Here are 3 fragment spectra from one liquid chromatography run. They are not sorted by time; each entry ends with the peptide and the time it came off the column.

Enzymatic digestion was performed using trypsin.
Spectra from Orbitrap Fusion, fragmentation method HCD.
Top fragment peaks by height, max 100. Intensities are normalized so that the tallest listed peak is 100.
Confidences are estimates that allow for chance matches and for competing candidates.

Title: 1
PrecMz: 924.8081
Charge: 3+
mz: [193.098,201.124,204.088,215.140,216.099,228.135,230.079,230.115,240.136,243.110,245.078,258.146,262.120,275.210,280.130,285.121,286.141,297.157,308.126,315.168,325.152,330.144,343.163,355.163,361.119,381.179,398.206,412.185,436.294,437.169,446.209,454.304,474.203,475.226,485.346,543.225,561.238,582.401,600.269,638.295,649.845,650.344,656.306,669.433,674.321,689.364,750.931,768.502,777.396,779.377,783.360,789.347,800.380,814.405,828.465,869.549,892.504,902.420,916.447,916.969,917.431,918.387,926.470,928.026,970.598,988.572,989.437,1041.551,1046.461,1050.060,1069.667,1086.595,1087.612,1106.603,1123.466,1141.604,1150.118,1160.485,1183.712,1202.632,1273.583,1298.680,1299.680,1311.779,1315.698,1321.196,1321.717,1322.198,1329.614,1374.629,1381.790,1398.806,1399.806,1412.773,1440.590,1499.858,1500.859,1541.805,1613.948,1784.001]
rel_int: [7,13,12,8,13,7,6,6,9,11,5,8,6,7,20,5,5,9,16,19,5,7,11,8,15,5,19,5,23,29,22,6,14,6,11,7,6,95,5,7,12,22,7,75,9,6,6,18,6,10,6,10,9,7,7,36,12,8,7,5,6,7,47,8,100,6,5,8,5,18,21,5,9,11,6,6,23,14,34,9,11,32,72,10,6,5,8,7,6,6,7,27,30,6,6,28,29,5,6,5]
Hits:
  MGN(+0.98)GLSLDEAGNLTSQNVTTVSPPLKK | high, 90%
Explained peaks: 201.124: int. LS | 215.140: int. LT | 216.099: int. SQ | 228.135: int. NL | 230.079: int. GN(+0.98)G | 240.136: int. GLS-H2O | 243.110: int. QN | 245.078: int. DE | 258.146: int. GLS | 275.210: y2 | 286.141: int. N(+0.98)GL | 297.157: int. NVT-H2O | 315.168: int. NVT | 330.144: int. SQN | 343.163: int. GN(+0.98)GL | 361.119: b4 | 436.294: int. PPLK | 446.209: a5 | 474.203: b5 | 485.346: y4 | 543.225: b6-H2O | 561.238: b6 | 582.401: y5 | 656.306: b7-H2O | 669.433: y6 | 674.321: b7 | 768.502: y7 | 789.347: b8 | 869.549: y8 | 892.504: y17 2+ | 918.387: b9 | 928.026: y18 2+ | 970.598: y9 | 989.437: b10 | 1041.551: y20-NH3 2+ | 1046.461: b11 | 1050.060: y20 2+ | 1069.667: y10 | 1106.603: y21 2+ | 1141.604: y22-NH3 2+ | 1150.118: y22 2+ | 1160.485: b12 | 1183.712: y11 | 1273.583: b13 | 1311.779: y12 | 1321.196: y26 2+ | 1374.629: b14 | 1381.790: y13-NH3 | 1398.806: y13 | 1399.806: y13 13C | 1499.858: y14 | 1500.859: y14 13C | 1784.001: y17
Elution time: 58.5 minutes

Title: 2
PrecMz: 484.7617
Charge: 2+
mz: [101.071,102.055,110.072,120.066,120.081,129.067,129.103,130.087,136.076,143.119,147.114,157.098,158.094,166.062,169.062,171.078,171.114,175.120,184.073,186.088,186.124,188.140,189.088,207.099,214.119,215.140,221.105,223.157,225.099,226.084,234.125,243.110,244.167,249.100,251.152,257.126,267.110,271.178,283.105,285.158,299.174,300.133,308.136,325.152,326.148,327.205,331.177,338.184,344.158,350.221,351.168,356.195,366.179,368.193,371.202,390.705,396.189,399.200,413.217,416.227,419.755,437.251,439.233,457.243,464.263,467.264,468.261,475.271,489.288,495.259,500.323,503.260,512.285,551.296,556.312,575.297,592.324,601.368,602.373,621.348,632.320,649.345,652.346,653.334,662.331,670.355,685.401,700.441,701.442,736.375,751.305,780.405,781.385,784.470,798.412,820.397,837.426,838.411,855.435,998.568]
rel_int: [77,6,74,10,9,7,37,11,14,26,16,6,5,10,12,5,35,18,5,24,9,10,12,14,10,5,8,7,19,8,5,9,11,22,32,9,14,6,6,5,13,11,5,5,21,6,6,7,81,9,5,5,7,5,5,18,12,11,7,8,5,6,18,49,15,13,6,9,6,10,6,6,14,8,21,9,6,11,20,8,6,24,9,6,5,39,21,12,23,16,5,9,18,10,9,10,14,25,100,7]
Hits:
  LGQNVLHST | very high, 99%
Explained peaks: 101.071: immonium Q | 102.055: y1-H2O | 110.072: immonium H | 120.066: y1 | 143.119: a2 | 158.094: int. GQ-CO | 171.114: b2 | 186.088: int. GQ | 186.124: int. NV-CO | 189.088: y2-H2O | 207.099: y2 | 214.119: int. NV | 223.157: int. LH-CO | 225.099: int. HS | 243.110: int. QN | 251.152: int. LH | 271.178: a3 | 299.174: b3 | 300.133: int. GQN | 326.148: y3-H2O | 327.205: int. NVL | 338.184: int. LHS | 344.158: y3 | 350.221: int. VLH | 390.705: y7-H2O 2+ | 396.189: b4-NH3 | 399.200: int. GQNV | 413.217: b4 | 416.227: b8-H2O 2+ | 437.251: int. VLHS | 439.233: y4-H2O | 457.243: y4 | 464.263: int. NVLH | 495.259: b5-NH3 | 512.285: b5 | 556.312: y5 | 652.346: y6-H2O | 653.334: y6-NH3 | 670.355: y6 | 780.405: y7-H2O | 781.385: y7-NH3 | 798.412: y7 | 837.426: y8-H2O | 838.411: y8-NH3 | 855.435: y8
Elution time: 36.6 minutes

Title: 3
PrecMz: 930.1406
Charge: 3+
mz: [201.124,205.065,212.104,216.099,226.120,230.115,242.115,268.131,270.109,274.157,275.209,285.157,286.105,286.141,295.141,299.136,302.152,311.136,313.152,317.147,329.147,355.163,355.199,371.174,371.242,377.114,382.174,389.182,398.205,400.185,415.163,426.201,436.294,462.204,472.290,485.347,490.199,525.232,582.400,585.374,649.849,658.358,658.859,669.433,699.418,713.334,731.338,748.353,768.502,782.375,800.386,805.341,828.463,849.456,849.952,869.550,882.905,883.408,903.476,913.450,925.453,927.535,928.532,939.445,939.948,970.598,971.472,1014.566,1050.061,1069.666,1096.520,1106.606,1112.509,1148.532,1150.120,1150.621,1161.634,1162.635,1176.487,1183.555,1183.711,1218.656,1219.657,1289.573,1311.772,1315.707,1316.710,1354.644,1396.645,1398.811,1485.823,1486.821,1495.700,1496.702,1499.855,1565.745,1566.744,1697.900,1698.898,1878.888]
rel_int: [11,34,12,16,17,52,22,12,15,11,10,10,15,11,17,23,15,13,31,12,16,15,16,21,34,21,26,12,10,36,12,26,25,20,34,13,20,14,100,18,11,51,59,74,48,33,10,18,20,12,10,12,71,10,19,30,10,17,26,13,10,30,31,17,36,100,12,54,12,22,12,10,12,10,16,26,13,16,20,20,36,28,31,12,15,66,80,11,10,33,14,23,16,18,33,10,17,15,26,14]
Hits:
  M(+15.99)GN(+0.98)GLSLDEAGNLTSQNVTTVSPPLKK | high, 95%
Explained peaks: 205.065: b2 | 275.209: y2 | 285.157: int. GNL | 286.141: int. N(+0.98)GL | 299.136: int. TSQ-H2O | 317.147: int. TSQ | 377.114: b4 | 426.201: b5-CH4SO | 436.294: int. PPLK | 462.204: a5 | 485.347: y4 | 490.199: b5 | 582.400: y5 | 669.433: y6 | 768.502: y7 | 805.341: b8 | 869.550: y8 | 970.598: y9 | 1050.061: y20 2+ | 1069.666: y10 | 1106.606: y21 2+ | 1150.120: y22 2+ | 1150.621: y22 2+ 13C | 1176.487: b12 | 1183.711: y11 | 1289.573: b13 | 1311.772: y12 | 1398.811: y13 | 1499.855: y14
Elution time: 56.6 minutes